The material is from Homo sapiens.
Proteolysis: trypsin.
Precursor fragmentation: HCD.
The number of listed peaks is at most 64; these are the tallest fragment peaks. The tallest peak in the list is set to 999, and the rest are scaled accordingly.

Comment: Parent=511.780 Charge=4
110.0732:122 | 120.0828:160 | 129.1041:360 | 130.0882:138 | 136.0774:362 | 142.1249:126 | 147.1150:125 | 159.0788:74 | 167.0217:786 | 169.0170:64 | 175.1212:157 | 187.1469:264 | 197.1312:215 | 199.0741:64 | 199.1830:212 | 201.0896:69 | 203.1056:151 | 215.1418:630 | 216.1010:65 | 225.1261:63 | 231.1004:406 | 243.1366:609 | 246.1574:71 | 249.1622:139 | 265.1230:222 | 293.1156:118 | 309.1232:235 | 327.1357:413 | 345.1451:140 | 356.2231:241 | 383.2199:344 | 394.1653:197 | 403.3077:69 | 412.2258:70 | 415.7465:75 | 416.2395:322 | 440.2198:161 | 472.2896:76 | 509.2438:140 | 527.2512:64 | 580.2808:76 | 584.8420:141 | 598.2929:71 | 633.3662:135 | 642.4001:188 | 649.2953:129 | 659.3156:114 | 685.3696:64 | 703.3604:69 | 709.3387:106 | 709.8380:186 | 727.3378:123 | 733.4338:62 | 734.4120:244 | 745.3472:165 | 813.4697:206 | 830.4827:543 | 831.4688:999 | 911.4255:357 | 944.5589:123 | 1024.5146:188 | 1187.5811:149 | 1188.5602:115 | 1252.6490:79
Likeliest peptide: ESQISAEIELLPTN[+0.9840]DKKK (90%)
Matched intensity: 32%; Bonds covered: 8 of 17; Protein: AP-2 complex subunit mu (AP2M1, Q96CW1); Organism: Homo sapiens; Stretches of unproven order: E1-Q3, I4-E7, I8-L10, N14-D15
Assignments:
147.1150	y1+
403.3077	y3+
633.3662	y5+
734.4120	y6+
831.4688	y7+
416.2395	y7++
944.5589	y8+
345.1451	b3+
745.3472	b7+
129.1041	y1-H2O+
130.0882	y1-NH3+
584.8420	y10-H2O++
199.0741	b2-H2O+
327.1357	b3-H2O+
440.2198	b4-H2O+
527.2512	b5-H2O+
598.2929	b6-H2O+
727.3378	b7-H2O+
356.2231	internal-IEL